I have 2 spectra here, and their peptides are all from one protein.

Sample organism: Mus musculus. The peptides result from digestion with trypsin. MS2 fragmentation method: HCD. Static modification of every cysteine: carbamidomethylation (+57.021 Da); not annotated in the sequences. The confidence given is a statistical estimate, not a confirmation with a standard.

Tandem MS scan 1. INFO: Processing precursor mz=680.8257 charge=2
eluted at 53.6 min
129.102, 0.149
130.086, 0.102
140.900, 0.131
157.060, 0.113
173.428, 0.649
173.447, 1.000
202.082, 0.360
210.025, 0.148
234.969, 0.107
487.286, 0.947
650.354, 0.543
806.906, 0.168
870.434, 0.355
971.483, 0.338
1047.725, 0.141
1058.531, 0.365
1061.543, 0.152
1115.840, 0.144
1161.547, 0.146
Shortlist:
  SNTSTGYYPSGVK (0.99)
Ion assignments: 487.286 y5, 650.354 y6, 202.082 b2, 870.434 y8, 971.483 y9, 129.102 y1-H2O, 130.086 y1-NH3

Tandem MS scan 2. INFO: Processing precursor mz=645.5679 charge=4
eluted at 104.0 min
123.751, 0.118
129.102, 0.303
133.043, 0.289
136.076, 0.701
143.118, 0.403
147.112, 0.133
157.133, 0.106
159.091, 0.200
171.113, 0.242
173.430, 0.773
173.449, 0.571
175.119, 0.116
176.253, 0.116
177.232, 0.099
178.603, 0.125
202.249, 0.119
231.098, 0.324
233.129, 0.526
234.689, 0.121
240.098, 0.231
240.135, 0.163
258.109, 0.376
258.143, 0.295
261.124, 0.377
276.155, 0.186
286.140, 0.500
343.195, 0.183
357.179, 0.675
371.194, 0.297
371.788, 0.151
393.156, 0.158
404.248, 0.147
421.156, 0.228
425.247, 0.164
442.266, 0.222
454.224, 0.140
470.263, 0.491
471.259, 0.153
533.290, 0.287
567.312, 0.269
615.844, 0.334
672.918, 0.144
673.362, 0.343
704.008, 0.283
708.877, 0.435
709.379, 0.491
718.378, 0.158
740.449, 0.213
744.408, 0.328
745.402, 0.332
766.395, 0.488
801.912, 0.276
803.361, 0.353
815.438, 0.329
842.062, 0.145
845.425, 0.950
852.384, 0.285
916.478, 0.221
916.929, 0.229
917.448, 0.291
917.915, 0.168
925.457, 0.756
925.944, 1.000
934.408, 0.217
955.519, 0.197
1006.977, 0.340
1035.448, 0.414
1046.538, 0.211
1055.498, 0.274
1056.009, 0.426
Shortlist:
  VADAIPYCSADWALLREDEKEK (0.99)
Ion assignments: 845.425 y14++, 925.457 y15++, 136.076 Y immonium, 357.179 b4, 233.129 int(PY-CO), 286.140 b3, 470.263 b5, 709.379 y11++ isotope, 766.395 y12++, 708.877 y11++, 143.118 a2, 261.124 int(PY), 258.109 int(ADA), 1006.977 y16++, 615.844 y10++, 129.102 y1-H2O, 371.194 int(ADAI), 258.143 a3, 133.043 C(cam) immonium, 533.290 y4, 704.008 y17+++, 801.912 y13++, 1055.498 y17++, 567.312 b6, 171.113 b2, 916.929 y15-NH3++, 421.156 int(PYC), 442.266 a5, 1046.538 y8, 159.091 W immonium, 276.155 y2, 404.248 y3, 147.112 y1

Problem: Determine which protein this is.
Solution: Protein maelstrom homolog (Mael, Q8BVN9).

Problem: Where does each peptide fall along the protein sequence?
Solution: VADAIPYCSADWALLREDEKEK (32-53), SNTSTGYYPSGVK (368-380).

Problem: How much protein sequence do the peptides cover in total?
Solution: Together they cover 35 out of 434 residues (8%).